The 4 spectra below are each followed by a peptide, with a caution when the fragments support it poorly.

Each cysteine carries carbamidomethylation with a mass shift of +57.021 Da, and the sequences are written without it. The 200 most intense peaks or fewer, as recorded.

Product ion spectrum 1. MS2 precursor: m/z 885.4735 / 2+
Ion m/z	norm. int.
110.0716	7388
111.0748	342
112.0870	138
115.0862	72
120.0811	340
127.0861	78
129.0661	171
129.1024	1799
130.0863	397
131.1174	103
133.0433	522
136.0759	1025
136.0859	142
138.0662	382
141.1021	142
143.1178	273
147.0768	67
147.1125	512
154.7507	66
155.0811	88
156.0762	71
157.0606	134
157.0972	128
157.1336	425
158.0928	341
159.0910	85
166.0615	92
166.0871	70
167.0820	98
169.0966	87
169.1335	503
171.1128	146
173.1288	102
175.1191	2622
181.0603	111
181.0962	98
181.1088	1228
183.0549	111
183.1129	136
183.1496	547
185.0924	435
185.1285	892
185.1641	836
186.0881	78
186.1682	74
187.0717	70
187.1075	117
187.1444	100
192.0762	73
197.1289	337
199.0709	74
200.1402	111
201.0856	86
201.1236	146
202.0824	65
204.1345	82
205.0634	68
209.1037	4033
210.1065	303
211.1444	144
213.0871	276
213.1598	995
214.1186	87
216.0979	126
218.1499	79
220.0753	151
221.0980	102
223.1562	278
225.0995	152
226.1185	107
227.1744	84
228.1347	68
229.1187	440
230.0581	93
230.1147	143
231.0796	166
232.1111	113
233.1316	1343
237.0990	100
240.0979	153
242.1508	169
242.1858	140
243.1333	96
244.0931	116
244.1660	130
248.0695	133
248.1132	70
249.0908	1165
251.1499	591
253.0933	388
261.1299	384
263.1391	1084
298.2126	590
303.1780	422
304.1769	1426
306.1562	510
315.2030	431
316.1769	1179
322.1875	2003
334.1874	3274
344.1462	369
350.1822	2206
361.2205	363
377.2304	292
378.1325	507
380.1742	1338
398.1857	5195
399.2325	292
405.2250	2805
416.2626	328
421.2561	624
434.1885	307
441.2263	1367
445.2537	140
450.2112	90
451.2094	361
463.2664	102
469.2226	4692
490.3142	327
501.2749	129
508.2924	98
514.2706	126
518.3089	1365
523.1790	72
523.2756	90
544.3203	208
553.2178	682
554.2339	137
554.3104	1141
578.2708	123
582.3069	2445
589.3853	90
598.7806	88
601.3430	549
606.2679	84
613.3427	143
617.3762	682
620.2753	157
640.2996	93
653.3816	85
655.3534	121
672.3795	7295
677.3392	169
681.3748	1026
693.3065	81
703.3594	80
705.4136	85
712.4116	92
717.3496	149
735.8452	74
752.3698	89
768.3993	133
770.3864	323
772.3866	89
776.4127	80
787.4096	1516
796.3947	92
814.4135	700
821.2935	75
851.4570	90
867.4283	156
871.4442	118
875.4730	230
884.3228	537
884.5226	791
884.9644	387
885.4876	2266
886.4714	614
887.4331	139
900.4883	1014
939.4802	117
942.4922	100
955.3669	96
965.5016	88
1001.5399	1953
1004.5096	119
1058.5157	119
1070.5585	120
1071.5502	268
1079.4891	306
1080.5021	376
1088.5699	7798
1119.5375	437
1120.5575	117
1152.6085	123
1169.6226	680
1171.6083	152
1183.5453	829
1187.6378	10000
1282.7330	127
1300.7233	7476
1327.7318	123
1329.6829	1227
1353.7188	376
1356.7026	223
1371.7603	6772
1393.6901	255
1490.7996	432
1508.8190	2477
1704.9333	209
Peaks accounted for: 175.1191 (y1+ +R) | 303.1780 (y2+ +Q) | 416.2626 (y3+ +L) | 544.3203 (y4+ +Q) | 601.3430 (y5+ +G) | 672.3795 (y6+ +A) | 787.4096 (y7+ +D) | 900.4883 (y8+ +L) | 1001.5399 (y9+ +T) | 501.2749 (y9++) | 1088.5699 (y10+ +S) | 1187.6378 (y11+ +V) | 1300.7233 (y12+ +I) | 1371.7603 (y13+ +A) | 1508.8190 (y14+ +H) | 261.1299 (b2+ +M[Oxidation]L) | 398.1857 (b3+ +H) | 469.2226 (b4+ +A) | 582.3069 (b5+ +I) | 681.3748 (b6+ +V) | 677.3392 (b13++) | 158.0928 (y1-NH3+) | 399.2325 (y3-NH3+) | 655.3534 (y6-NH3+) | 770.3864 (y7-NH3+) | 1070.5585 (y10-H2O+) | 1071.5502 (y10-NH3+) | 1169.6226 (y11-H2O+) | 1490.7996 (y14-H2O+) | 197.1289 (b2-CH4SO+) | 334.1874 (b3-CH4SO+) | 380.1742 (b3-H2O+) | 405.2250 (b4-CH4SO+) | 451.2094 (b4-H2O+) | 518.3089 (b5-CH4SO+) | 617.3762 (b6-CH4SO+) | 233.1316 (a2+) | 441.2263 (a4+) | 554.3104 (a5+) | 653.3816 (a6+) | 129.0661 (int AG) | 157.1336 (int AI-CO) | 169.0966 (int VS-H2O) | 181.1088 (int HA-CO) | 185.1285 (int AI) | 185.1641 (int IV-CO) | 186.0881 (int GQ) | 187.0717 (int DA) | 187.1075 (int VS) | 201.1236 (int LD-CO) | 209.1037 (int HA) | 213.1598 (int IV) | 223.1562 (int LH-CO) | 229.1187 (int LD) | 242.1508 (int QL) | 244.0931 (int DAG) | 251.1499 (int LH) | 322.1875 (int LHA) | 421.2561 (int HAIV) | 110.0716 (H immonium) | 112.0870 (R-NH3 immonium) | 111.0748 (H immonium isotope) | 186.1682 (int IV-CO isotope) | 210.1065 (int HA isotope)
Possible identities: {"M[Oxidation]LHAIVSTLDAGQLQR via the M+1 peak": "99%"}

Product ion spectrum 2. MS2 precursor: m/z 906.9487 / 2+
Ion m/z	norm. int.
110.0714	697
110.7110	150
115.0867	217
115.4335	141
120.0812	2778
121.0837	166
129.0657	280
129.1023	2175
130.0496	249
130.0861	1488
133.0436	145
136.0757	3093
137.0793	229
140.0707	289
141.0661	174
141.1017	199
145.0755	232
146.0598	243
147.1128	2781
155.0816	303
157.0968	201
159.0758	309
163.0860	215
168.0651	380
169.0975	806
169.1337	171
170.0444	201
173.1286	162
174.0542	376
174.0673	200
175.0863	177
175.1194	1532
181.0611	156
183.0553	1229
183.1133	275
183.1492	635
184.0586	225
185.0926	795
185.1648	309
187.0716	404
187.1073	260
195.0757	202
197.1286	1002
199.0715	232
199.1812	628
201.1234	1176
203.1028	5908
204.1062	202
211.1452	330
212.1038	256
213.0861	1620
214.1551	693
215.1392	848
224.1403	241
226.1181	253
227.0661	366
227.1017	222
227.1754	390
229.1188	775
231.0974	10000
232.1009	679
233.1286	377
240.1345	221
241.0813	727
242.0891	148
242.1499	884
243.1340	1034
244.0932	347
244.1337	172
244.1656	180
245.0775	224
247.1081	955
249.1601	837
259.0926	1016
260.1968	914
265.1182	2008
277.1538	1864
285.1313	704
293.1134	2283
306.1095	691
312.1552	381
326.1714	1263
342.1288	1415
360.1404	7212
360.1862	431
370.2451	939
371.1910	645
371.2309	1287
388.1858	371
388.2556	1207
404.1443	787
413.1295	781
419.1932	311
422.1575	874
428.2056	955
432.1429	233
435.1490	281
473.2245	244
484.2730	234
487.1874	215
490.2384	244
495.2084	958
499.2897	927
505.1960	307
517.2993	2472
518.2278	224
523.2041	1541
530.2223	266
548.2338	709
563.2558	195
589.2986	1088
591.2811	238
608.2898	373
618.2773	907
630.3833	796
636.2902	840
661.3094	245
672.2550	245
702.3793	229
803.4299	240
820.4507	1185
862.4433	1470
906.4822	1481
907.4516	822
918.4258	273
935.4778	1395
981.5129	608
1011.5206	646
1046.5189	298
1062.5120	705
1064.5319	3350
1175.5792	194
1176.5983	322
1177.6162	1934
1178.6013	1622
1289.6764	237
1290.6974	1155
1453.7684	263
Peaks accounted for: 147.1128 (y1+ +K) | 260.1968 (y2+ +L) | 388.2556 (y3+ +Q) | 517.2993 (y4+ +E) | 630.3833 (y5+ +L) | 820.4507 (y6+ +W[Trp->Kynurenin]) | 935.4778 (y7+ +D) | 1064.5319 (y8+ +E) | 1177.6162 (y9+ +I) | 1290.6974 (y10+ +L) | 1453.7684 (y11+ +Y) | 231.0974 (b2+ +TE) | 360.1404 (b3+ +E) | 523.2041 (b4+ +Y) | 636.2902 (b5+ +L) | 129.1023 (y1-H2O+) | 130.0861 (y1-NH3+) | 370.2451 (y3-H2O+) | 371.2309 (y3-NH3+) | 499.2897 (y4-H2O+) | 803.4299 (y6-NH3+) | 1046.5189 (y8-H2O+) | 213.0861 (b2-H2O+) | 342.1288 (b3-H2O+) | 505.1960 (b4-H2O+) | 618.2773 (b5-H2O+) | 203.1028 (a2+) | 495.2084 (a4+) | 608.2898 (a5+) | 199.1812 (int LI-CO) | 214.1551 (int QL-CO) | 215.1392 (int IE-CO) | 227.0661 (int ED-H2O) | 227.1754 (int LI) | 241.0813 (int EE-H2O) | 242.1499 (int QL) | 243.1340 (int IE) | 245.0775 (int ED) | 249.1601 (int YL-CO) | 259.0926 (int EE) | 265.1182 (int EY-CO) | 277.1538 (int YL) | 293.1134 (int EY) | 306.1095 (int DW[Trp->Kynurenin]) | 371.1910 (int LEQ) | 404.1443 (int EEY-H2O) | 419.1932 (int DW[Trp->Kynurenin]L) | 422.1575 (int EEY) | 435.1490 (int EDW[Trp->Kynurenin]) | 548.2338 (int IEDW[Trp->Kynurenin]) | 136.0757 (Y immonium) | 137.0793 (Y immonium isotope) | 204.1062 (a2+ isotope) | 232.1009 (b2+ isotope)
Possible identities: {"TEEYLIEDW[Trp->Kynurenin]LEQLK": "90%"}

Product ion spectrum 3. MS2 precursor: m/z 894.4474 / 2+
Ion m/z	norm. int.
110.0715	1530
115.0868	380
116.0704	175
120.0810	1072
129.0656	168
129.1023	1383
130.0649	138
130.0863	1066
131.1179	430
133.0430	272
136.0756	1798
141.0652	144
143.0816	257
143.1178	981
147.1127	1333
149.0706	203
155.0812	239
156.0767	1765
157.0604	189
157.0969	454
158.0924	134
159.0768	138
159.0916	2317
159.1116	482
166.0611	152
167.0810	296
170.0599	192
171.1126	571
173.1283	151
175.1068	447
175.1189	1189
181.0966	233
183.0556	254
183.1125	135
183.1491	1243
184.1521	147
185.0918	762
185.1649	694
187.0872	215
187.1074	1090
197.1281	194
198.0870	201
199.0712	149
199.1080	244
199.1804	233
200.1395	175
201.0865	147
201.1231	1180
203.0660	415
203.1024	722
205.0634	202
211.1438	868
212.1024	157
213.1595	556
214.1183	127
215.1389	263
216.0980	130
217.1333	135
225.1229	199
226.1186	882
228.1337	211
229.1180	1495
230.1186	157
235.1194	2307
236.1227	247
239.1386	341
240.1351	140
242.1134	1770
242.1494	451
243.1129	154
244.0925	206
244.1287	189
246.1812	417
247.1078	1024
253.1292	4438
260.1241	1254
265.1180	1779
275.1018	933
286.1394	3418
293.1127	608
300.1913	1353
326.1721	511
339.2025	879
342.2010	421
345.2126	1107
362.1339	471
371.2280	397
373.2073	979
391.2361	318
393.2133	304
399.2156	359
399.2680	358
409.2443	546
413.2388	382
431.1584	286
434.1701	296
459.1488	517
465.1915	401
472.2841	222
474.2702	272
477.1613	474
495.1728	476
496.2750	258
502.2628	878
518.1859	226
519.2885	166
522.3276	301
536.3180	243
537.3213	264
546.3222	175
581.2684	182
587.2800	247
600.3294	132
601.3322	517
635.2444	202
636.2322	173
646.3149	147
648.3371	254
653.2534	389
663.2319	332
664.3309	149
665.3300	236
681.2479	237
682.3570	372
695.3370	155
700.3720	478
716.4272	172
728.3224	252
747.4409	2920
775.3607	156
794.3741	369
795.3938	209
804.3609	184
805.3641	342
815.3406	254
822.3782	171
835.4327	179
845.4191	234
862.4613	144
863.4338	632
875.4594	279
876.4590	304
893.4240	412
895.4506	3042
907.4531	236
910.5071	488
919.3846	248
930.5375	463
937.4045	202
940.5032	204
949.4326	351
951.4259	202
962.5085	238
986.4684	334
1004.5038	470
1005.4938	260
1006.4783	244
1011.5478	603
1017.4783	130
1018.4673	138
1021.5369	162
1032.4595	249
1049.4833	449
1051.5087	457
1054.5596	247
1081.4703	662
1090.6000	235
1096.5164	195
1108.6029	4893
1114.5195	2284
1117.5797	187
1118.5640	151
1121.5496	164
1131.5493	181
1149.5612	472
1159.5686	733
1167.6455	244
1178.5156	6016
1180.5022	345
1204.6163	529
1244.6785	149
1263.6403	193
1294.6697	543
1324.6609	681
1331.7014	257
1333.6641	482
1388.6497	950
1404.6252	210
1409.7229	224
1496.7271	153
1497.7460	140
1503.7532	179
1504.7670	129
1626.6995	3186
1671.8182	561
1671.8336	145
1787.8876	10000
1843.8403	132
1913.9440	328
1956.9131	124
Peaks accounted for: 147.1127 (y1+ +K) | 1081.4703 (y10+) | 1178.5156 (y11+ +P) | 1388.6497 (y13+ +PL) | 1671.8336 (y16+ +IGL) | 229.1180 (b2+ +DI) | 286.1394 (b3+ +G) | 496.2750 (b5+ +LP) | 129.1023 (y1-H2O+) | 130.0863 (y1-NH3+) | 434.1701 (y4-NH3+) | 1114.5195 (y11-CH4SO+) | 1324.6609 (y13-CH4SO+) | 201.1231 (a2+) | 133.0430 (C(cam) immonium) | 230.1186 (b2+ isotope)
Possible identities: {"DIGLPLPPAVM[Oxidation]TDGSCK via the M+1 peak": "65%"}

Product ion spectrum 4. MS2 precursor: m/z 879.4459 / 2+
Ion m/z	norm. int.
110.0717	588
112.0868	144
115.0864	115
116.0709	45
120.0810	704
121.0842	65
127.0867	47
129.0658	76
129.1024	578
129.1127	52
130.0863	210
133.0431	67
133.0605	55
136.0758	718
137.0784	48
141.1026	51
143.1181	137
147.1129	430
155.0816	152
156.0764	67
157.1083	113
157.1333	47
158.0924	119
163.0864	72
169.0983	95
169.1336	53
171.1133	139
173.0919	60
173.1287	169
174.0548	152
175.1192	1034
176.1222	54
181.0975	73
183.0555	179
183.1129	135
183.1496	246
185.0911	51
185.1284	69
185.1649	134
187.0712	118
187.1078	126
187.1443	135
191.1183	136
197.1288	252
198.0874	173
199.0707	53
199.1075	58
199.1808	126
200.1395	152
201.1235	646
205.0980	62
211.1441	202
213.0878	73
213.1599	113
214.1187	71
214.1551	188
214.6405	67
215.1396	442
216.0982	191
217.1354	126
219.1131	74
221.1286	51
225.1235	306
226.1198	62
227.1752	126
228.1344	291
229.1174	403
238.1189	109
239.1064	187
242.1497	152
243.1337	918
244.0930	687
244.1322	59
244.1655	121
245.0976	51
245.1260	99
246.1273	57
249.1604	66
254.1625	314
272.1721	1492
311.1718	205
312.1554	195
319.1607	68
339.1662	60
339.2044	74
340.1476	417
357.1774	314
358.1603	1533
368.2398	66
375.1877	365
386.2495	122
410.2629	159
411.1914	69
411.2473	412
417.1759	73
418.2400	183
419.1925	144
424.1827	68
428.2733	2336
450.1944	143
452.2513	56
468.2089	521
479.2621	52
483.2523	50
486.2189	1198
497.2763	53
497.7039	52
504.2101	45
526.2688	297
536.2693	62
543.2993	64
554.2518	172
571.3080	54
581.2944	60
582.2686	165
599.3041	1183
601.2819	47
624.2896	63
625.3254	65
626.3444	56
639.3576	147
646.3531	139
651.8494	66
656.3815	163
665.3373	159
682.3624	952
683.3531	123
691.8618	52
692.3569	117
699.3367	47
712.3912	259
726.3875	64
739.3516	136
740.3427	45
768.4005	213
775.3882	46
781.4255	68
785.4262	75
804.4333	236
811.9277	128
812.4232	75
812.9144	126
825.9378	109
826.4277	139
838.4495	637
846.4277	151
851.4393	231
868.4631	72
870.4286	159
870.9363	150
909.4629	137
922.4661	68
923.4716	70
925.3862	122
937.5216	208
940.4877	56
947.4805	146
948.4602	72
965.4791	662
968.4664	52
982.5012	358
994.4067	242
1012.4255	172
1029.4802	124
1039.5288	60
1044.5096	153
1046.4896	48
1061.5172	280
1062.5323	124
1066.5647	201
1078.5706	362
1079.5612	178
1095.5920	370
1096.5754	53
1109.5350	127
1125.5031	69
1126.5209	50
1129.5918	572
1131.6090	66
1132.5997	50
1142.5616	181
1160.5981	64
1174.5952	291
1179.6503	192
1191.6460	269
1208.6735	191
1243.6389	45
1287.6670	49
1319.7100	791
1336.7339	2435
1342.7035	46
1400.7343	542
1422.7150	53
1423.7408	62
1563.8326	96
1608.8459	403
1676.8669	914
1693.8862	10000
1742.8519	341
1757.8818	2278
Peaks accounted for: 175.1192 (y1+ +R) | 272.1721 (y2+ +P) | 428.2733 (y3+ +R) | 543.2993 (y4+ +D) | 656.3815 (y5+ +I) | 785.4262 (y6+ +E) | 1400.7343 (y11+) | 243.1337 (b2+ +[Formyl]-TL) | 358.1603 (b3+ +D) | 486.2189 (b4+ +Q) | 599.3041 (b5+ +L) | 712.3912 (b6+ +L) | 826.4277 (b7+ +N) | 157.1083 (y1-H2O+) | 158.0924 (y1-NH3+) | 254.1625 (y2-H2O+) | 410.2629 (y3-H2O+) | 411.2473 (y3-NH3+) | 526.2688 (y4-NH3+) | 639.3576 (y5-NH3+) | 768.4005 (y6-NH3+) | 868.4631 (y7-CH4SO+) | 982.5012 (y8-CH4SO+) | 1029.4802 (y8-NH3+) | 1095.5920 (y9-CH4SO+) | 1142.5616 (y9-NH3+) | 1208.6735 (y10-CH4SO+) | 1336.7339 (y11-CH4SO+) | 691.8618 (y11-H2O++) | 692.3569 (y11-NH3++) | 225.1235 (b2-H2O+) | 340.1476 (b3-H2O+) | 468.2089 (b4-H2O+) | 581.2944 (b5-H2O+) | 909.4629 (b8-CH4SO+) | 1422.7150 (b12-CH4SO+) | 215.1396 (a2+) | 571.3080 (a5+) | 1757.8818 (p+) | 357.1774 (int LDQ) | 504.2101 (int LNM[Oxidation]E) | 112.0868 (R-NH3 immonium) | 129.1127 (R immonium) | 176.1222 (y1+ isotope)
Possible identities: {"[Formyl]-TLDQLLNM[Oxidation]EIDRPR": "90%"}

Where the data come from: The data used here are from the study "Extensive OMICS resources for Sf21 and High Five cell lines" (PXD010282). The study covers Spodoptera frugiperda and Trichoplusia ni. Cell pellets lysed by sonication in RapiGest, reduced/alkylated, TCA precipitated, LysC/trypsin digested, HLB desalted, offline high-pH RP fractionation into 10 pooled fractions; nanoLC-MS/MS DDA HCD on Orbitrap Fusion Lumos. Protease for the digest: trypsin. These are deconvoluted peaks, so an ion of higher charge, the precursor included, can appear at its 1+ m/z.